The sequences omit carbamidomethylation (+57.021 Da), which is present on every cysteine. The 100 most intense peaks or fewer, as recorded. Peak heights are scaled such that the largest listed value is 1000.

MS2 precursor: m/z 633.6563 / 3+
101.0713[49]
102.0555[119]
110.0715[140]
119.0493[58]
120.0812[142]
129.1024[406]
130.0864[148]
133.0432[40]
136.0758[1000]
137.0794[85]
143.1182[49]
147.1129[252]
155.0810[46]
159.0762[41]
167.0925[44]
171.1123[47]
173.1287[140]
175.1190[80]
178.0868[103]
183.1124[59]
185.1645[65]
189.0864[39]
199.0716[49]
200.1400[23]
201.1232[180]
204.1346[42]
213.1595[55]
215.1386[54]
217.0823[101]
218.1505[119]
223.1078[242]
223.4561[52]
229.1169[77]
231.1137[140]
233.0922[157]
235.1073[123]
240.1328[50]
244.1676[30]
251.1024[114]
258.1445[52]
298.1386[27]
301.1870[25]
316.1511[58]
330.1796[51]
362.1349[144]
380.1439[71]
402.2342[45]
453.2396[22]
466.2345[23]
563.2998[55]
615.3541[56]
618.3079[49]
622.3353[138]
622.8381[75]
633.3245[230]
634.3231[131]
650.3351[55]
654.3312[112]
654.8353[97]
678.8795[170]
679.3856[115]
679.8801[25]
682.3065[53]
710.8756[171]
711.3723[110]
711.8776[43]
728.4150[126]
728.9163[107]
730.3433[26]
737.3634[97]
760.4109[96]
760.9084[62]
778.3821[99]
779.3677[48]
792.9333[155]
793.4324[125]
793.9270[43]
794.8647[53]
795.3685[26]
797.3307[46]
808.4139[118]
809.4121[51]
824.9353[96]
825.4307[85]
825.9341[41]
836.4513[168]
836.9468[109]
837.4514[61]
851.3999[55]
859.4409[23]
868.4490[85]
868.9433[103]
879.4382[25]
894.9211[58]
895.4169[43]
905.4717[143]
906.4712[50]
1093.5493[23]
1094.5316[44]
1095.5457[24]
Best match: YSEVLGRPTTLSETM(+15.99)AK
P(correct): 99%
Alternative assignments: none
Modified residues: oxidation on M15; Calculated mass: 1897.9455 Da; Precursor error: +0.8 ppm; Intensity explained: 62%; Protein: UDP-glucuronosyltransferase 2B4 (UGT2B4, P06133); Residues: 236-252
Explained peaks:
imm(E): 102.0555
y1-H2O: 129.1024
y1-NH3: 130.0864
imm(Y): 136.0758
imm(Y) M+1: 137.0794
y1: 147.1129
y2-H2O: 200.1400
y2-NH3: 201.1232
y2: 218.1505
a2: 223.1078
b2-H2O: 233.0922
b2: 251.1024
y5^2: 298.1386
y3-CH4SO: 301.1870
int(SEV): 316.1511
b3-H2O: 362.1349
b3: 380.1439
y4-CH4SO: 402.2342
y4: 466.2345
y6-CH4SO: 618.3079
y12-CH4SO^2: 622.3353
y12-CH4SO^2 M+1: 622.8381
y12^2: 654.3312
y12^2 M+1: 654.8353
y13-CH4SO^2: 678.8795
y13-CH4SO^2 M+1: 679.3856
y6: 682.3065
y13^2: 710.8756
y13^2 M+1: 711.3723
y13^2 M+2: 711.8776
y14-CH4SO^2: 728.4150
y14-CH4SO^2 M+1: 728.9163
y14^2: 760.4109
y14^2 M+1: 760.9084
y15-CH4SO^2: 792.9333
y15-CH4SO^2 M+1: 793.4324
y15-CH4SO^2 M+2: 793.9270
y15^2: 824.9353
y15^2 M+1: 825.4307
y15^2 M+2: 825.9341
y16-CH4SO^2: 836.4513
y16-CH4SO^2 M+1: 836.9468
y16-CH4SO^2 M+2: 837.4514
y16-H2O^2: 859.4409
y16^2: 868.4490
y16^2 M+1: 868.9433
y10: 1094.5316

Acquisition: Sample organism: Homo sapiens. Experimental condition: material: liver tissue; method: LC-MS/MS, Q Exactive HF. MS2 fragmentation method: HCD.